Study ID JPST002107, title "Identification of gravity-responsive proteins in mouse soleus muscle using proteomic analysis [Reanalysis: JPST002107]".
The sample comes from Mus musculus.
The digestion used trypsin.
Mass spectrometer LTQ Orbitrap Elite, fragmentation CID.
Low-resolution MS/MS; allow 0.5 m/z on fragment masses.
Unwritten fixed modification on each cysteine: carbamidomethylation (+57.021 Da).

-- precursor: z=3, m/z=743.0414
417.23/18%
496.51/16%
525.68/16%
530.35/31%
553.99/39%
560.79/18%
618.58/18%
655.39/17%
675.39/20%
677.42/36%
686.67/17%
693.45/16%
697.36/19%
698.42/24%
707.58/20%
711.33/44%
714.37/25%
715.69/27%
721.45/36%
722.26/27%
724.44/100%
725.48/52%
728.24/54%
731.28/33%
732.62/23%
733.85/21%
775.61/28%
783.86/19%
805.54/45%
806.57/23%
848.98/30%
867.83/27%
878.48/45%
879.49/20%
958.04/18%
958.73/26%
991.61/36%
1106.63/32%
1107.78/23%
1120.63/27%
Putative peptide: unassigned
Precursor neutral mass: 2226.102 Da